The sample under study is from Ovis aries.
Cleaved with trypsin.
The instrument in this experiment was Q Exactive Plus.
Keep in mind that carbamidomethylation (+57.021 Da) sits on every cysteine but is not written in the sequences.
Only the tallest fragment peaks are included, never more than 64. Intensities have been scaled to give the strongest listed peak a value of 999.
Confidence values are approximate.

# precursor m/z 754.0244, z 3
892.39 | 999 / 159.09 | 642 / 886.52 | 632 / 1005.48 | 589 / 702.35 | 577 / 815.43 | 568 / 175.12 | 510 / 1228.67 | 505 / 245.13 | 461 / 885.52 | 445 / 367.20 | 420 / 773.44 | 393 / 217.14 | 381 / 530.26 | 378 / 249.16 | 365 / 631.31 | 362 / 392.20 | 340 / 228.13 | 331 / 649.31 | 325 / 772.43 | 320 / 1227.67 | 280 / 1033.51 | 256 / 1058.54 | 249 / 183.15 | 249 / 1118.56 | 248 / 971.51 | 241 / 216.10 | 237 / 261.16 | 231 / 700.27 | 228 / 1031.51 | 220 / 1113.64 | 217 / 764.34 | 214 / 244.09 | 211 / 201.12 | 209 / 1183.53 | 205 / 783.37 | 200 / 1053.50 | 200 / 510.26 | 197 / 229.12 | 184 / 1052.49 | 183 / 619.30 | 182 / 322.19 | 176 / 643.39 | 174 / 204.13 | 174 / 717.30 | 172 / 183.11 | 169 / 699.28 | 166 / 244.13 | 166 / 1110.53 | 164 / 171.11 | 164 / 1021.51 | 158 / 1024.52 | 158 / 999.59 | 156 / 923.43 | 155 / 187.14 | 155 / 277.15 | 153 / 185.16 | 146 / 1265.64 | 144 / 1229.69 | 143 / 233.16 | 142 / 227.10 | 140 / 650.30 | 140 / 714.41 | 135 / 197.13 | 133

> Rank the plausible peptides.
- NTNCGGILNEESGVIATYYGK, probability 99%

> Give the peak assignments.
204.13,y2
367.20,y3
530.26,y4
631.31,y5
702.35,y6
815.43,y7
971.51,y9
216.10,b2
717.30,b7
699.28,b7-H2O
700.27,b7-NH3
228.13,int(GGI)
244.13,int(SGV)

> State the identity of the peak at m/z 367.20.
You are looking at y3 at m/z 367.20, which corresponds to the last 3 residues (YGK), charge 1+.

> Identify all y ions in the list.
y2, y3, y4, y5, y6, y7 and y9.

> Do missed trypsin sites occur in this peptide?
The peptide contains none.

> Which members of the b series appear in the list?
b2 and b7.